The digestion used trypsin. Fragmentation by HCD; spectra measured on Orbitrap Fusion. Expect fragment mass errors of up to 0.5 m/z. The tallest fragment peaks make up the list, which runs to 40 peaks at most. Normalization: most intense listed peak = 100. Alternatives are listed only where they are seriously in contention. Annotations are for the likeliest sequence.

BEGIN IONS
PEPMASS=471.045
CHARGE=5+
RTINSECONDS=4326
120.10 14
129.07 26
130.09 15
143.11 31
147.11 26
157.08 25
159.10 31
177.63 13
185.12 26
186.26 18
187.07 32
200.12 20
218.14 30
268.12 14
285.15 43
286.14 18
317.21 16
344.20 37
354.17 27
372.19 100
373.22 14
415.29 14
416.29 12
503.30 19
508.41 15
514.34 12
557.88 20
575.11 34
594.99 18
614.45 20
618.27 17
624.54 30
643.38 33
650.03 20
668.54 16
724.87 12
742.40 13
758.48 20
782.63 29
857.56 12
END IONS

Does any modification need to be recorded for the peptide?
No, none.

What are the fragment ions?
m/z 147.11: y1 +K
m/z 218.14: y2 +A
m/z 317.21: y3 +V
m/z 159.10: y3++
m/z 416.29: y4 +V
m/z 758.48: y8
m/z 857.56: y9 +V
m/z 594.99: y12++ +HGH
m/z 668.54: y13++ +F
m/z 724.87: y14++ +L
m/z 782.63: y15++ +D
m/z 285.15: b2 +RQ
m/z 143.11: b2++
m/z 372.19: b3 +S
m/z 187.07: b3++
m/z 503.30: b4 +M
m/z 618.27: b5 +D
m/z 200.12: y2-H2O
m/z 268.12: b2-NH3
m/z 354.17: b3-H2O
m/z 344.20: a3
m/z 129.07: a1 or y1-H2O
m/z 120.10: immonium F
m/z 373.22: b3 13C

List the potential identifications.
RQSMDAVDLFHGHVGGIDVVAK [very strong, 99%]

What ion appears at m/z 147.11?
Identity of m/z 147.11: y1 - the last residue (K), charge 1+.